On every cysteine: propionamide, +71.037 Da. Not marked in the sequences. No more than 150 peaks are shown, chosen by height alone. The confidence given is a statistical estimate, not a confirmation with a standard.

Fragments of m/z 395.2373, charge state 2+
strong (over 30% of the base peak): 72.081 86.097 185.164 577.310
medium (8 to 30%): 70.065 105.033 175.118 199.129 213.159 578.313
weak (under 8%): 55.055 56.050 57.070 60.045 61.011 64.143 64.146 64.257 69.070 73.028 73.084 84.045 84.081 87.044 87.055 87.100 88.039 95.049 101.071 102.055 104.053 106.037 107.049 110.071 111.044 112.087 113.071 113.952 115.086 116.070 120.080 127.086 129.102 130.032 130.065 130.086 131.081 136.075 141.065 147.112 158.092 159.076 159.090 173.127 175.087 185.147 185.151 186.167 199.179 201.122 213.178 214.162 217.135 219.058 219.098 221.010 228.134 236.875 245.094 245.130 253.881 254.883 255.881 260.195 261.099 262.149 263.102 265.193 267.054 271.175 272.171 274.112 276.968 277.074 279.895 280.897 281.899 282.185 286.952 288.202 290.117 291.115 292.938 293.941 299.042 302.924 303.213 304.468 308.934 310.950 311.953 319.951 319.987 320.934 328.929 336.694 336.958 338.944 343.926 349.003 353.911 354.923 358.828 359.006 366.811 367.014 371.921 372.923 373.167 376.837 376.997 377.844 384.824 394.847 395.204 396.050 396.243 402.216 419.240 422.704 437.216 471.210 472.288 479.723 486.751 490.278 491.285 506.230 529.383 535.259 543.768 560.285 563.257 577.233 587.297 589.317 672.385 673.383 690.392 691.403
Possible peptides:
1) VLSAMIR [near certain]
Elemental formula: C34H64N10O9S
Explained intensity: 64%
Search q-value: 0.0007
Protein: 5-hydroxymethyl-dUMP N-hydrolase (DNPH1, O43598)
Organism: Homo sapiens
Order not shown by the fragments: none
Peaks accounted for: 175.12 -> y1; 288.20 -> y2; 419.24 -> y3; 490.28 -> y4; 577.31 -> y5; 690.39 -> y6; 213.16 -> b2; 158.09 -> y1-NH3; 271.18 -> y2-NH3; 402.22 -> y3-NH3; 560.29 -> y5-NH3; 672.39 -> y6-H2O; 336.69 -> y6-H2O 2+; 185.16 -> a2; 131.08 -> internal SA-CO; 141.07 -> internal SA-H2O; 159.08 -> internal SA; 173.13 -> internal LS-CO; 201.12 -> internal LS; 217.14 -> internal MI-CO; 245.13 -> internal MI; 290.12 -> internal SAM; 60.05 -> immonium S; 72.08 -> immonium V; 86.10 -> immonium L/I; 104.05 -> immonium M; 112.09 -> immonium R-NH3; 73.08 -> immonium V isotope; 87.10 -> immonium L/I isotope; 186.17 -> a2 isotope; 214.16 -> b2 isotope; 491.29 -> y4 isotope; 578.31 -> y5 isotope; 673.38 -> y6-H2O isotope

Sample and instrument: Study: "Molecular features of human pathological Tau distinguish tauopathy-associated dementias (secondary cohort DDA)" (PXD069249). The biological source of the sample is Homo sapiens. Digestion of the proteins employed trypsin. Mass spectrometer: Q Exactive HF. Fragmentation method: HCD.